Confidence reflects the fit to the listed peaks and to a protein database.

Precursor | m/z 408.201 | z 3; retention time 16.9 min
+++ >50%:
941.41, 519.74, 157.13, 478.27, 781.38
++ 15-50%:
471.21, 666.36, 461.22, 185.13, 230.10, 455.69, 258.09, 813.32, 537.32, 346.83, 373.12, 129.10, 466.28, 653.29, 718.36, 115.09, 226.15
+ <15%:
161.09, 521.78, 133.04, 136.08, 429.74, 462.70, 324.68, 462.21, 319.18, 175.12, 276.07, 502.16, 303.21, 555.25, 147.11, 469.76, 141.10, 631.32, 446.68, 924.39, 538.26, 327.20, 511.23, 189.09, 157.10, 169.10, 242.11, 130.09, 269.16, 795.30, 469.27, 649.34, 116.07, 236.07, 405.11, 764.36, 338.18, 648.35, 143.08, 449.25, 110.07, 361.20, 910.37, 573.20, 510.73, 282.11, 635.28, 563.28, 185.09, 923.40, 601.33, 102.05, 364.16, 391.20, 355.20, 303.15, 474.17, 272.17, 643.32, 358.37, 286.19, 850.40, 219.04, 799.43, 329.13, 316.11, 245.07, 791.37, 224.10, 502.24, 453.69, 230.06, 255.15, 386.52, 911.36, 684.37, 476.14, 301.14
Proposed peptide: IAPC(cam)DEAYRK (confidence 99%)
Mods: carbamidomethylation on C4
Chemical formula: C52H83N15O17S
Theoretical neutral mass: 1221.5812 Da
Matched intensity: 64%
Bonds covered: 9 of 9
Order not shown by the fragments: none
Labelled peaks:
147.11: y1+
303.21: y2+
466.28: y3+
537.32: y4+
269.16: y4++
666.36: y5+
781.38: y6+
391.20: y6++
941.41: y7+
471.21: y7++
519.74: y8++
346.83: y8+++
555.25: y9++
185.13: b2+
129.10: y1-H2O+
130.09: y1-NH3+
286.19: y2-NH3+
449.25: y3-NH3+
648.35: y5-H2O+
649.34: y5-NH3+
324.68: y5-H2O++
764.36: y6-NH3+
923.40: y7-H2O+
924.39: y7-NH3+
462.21: y7-H2O++
462.70: y7-NH3++
510.73: y8-H2O++
511.23: y8-NH3++
157.13: a2+
141.10: internal AP-CO
169.10: internal AP
230.10: internal PC(cam)-CO
258.09: internal PC(cam)
276.07: internal C(cam)D
316.11: internal DEA
329.13: internal APC(cam)
373.12: internal PC(cam)D
405.11: internal C(cam)DE
476.14: internal C(cam)DEA
502.16: internal PC(cam)DE
573.20: internal PC(cam)DEA
102.05: E immonium
133.04: C(cam) immonium
136.08: Y immonium

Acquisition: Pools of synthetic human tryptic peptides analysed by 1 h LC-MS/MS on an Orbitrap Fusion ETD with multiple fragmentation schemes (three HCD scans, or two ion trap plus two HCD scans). Sample conditions: run type: standard. Fragmentation method: HCD. Material: synthetic peptides.